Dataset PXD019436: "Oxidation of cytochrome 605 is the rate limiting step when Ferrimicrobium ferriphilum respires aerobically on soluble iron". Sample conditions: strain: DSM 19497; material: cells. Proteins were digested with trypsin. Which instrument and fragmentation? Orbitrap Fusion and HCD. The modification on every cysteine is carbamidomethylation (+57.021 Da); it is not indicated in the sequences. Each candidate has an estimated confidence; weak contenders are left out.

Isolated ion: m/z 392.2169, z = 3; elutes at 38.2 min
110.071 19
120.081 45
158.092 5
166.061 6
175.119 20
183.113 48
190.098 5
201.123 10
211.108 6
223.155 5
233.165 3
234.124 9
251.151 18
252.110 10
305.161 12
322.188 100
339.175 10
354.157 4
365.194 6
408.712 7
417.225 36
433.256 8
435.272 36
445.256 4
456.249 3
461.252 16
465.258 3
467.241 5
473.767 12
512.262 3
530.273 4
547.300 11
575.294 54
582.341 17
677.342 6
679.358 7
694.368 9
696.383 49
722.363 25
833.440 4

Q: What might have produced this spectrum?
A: EVLHNFLFR
Match probability: 99%

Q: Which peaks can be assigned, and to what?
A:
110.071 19 immonium H
120.081 45 immonium F
158.092 5 y1-NH3
166.061 6 unassigned
175.119 20 y1
183.113 48 unassigned
190.098 5 unassigned
201.123 10 a2
211.108 6 b2-H2O
223.155 5 internal-LH-CO
233.165 3 unassigned
234.124 9 unassigned
251.151 18 internal-LH
252.110 10 internal-HN
305.161 12 y2-NH3
322.188 100 y2
339.175 10 unassigned
354.157 4 unassigned
365.194 6 internal-LHN
408.712 7 y6-NH3++
417.225 36 y6++
433.256 8 unassigned
435.272 36 y3
445.256 4 unassigned
456.249 3 unassigned
461.252 16 b4-H2O
465.258 3 y7-NH3++
467.241 5 unassigned
473.767 12 y7++
512.262 3 internal-LHNF
530.273 4 unassigned
547.300 11 unassigned
575.294 54 b5-H2O
582.341 17 y4
677.342 6 unassigned
679.358 7 y5-NH3
694.368 9 unassigned
696.383 49 y5
722.363 25 b6-H2O
833.440 4 y6

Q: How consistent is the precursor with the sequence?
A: By calculation the m/z is 392.2171, which means an error of -0.5 ppm.

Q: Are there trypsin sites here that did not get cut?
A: Zero missed sites.

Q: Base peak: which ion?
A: The peak at m/z 322.188 comes from y2, that is, the last 2 residues (FR), charge 1+.